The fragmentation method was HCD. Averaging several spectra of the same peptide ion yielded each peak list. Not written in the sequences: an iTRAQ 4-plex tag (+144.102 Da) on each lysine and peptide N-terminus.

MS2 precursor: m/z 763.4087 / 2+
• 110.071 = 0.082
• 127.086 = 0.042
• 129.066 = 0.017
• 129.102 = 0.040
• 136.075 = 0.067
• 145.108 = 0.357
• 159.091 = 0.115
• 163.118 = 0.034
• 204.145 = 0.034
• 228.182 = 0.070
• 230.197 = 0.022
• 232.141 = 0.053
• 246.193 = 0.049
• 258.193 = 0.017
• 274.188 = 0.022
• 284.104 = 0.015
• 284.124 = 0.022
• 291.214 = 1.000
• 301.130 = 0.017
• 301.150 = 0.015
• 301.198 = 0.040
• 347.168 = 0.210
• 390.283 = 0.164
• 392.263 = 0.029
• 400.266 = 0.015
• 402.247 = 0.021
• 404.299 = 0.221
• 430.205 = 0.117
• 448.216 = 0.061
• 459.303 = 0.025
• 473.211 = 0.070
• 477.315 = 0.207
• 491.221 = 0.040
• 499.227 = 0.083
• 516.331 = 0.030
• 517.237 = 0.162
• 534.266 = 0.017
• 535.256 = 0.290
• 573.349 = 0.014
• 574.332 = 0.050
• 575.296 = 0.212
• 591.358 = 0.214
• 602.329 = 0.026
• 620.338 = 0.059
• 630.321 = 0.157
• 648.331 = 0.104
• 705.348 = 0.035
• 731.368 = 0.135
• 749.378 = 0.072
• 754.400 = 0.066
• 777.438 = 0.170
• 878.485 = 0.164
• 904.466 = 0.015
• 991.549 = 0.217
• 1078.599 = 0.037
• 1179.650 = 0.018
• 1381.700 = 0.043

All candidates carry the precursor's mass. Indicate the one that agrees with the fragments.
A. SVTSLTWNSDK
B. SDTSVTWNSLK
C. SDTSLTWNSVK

C, SDTSLTWNSVK. Match counts for b and y ions: 2 for A, 9 for B and 13 for C.

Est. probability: 99%
Labelled peaks:
| m/z | ion |
|---|---|
| 145.11 | whole tag |
| 159.09 | imm. W |
| 204.15 | a1 |
| 232.14 | b1 |
| 274.19 | y1-NH3 |
| 291.21 | y1 |
| 301.13 | int. WN |
| 301.15 | int. NSV |
| 347.17 | b2 |
| 390.28 | y2 |
| 430.21 | b3-H2O |
| 448.22 | b3 |
| 459.30 | y3-H2O |
| 477.32 | y3 |
| 517.24 | b4-H2O |
| 573.35 | y4-H2O |
| 574.33 | y4-NH3 |
| 591.36 | y4 |
| 620.34 | a5 |
| 630.32 | b5-H2O |
| 648.33 | b5 |
| 731.37 | b6-H2O |
| 749.38 | b6 |
| 754.40 | p-H2O++ |
| 777.44 | y5 |
| 878.49 | y6 |
| 1078.60 | y8 |
| 1179.65 | y9 |